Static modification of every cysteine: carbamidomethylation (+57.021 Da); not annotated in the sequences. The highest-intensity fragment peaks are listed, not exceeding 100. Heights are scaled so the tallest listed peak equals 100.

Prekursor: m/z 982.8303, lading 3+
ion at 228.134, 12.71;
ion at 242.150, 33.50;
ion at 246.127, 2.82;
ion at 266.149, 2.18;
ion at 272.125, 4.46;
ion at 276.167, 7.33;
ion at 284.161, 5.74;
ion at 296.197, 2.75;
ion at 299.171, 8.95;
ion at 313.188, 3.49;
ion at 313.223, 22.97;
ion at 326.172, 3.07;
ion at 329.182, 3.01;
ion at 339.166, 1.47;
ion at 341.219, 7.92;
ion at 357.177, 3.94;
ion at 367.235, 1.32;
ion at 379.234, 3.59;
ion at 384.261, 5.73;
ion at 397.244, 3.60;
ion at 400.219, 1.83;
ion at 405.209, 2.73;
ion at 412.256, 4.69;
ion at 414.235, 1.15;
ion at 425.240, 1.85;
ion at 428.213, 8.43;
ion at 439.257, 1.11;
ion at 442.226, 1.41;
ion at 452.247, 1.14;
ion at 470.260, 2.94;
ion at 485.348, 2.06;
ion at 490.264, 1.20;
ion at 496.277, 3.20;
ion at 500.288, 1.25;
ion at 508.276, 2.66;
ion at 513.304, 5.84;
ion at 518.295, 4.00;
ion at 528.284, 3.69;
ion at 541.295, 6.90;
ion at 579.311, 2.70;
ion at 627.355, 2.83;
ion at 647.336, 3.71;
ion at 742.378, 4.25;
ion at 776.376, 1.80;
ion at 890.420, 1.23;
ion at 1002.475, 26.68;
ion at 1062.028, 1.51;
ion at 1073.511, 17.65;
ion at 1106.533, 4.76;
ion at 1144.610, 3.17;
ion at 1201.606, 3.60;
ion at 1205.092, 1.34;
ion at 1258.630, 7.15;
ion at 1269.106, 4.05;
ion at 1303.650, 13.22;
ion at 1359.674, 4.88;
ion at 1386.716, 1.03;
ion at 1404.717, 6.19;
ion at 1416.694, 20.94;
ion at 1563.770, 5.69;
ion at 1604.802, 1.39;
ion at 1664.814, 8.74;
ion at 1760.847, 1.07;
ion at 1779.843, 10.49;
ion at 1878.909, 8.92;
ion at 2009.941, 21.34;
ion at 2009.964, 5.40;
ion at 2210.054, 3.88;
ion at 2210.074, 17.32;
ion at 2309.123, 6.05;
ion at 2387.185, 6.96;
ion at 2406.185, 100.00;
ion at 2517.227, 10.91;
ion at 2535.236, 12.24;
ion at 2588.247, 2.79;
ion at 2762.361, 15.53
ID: AIGVAEPVSIMVDTFGTGKAPEEEIETR
Probability: 99%
Runners-up: none close
Modifications: none; Formula: C128H208N32O45S; Calculated monoisotopic mass: 2945.4692 Da; Precursor mass error: -0.0 ppm; Explained intensity: 79%; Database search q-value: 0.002; From protein: Methionine adenosyltransferase (metK, A0A060HM19); Location: 302-329; Observed mass: 2945.469 Da; Residues the ladder does not order: A1-I2, P21-E22, T27-R28
Fragment matches: internal-GVA at 228.134, b3 at 242.150, internal-PVS-18 at 266.149, y2 at 276.167, internal-PVS at 284.161, a4 at 313.223, internal-EPV at 326.172, b4 at 341.219, internal-GVAE at 357.177, a5 at 384.261, internal-PVSI at 397.244, y3 at 405.209, b5 at 412.256, y4-18 at 500.288, a6 at 513.304, y4 at 518.295, internal-PVSIM at 528.284, b6 at 541.295, internal-PVSIMV at 627.355, y5 at 647.336, y6 at 776.376, y16(2+) at 890.420, y8 at 1002.475, y19(2+) at 1062.028, y9 at 1073.511, y10 at 1201.606, y11 at 1258.630, y12 at 1359.674, y13 at 1416.694, y14 at 1563.770, y15 at 1664.814, y16 at 1779.843, y17 at 1878.909, y18 at 2009.941, y20 at 2210.074, y21 at 2309.123, y22 at 2406.185, y23-18 at 2517.227, y23 at 2535.236, y24-18 at 2588.247, y26 at 2762.361

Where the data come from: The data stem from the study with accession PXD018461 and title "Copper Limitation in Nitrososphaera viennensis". Material from Nitrososphaera viennensis EN76 was analysed. Conditions of this sample: strain: EN76; material: cells; treatment: copper limitation (TETA chelator); time: 13 days; extract: TRIzol protein extract. Protease: trypsin. The measurements were made on Q Exactive Plus. Charge deconvolution was applied to those fragments whose charge was readable.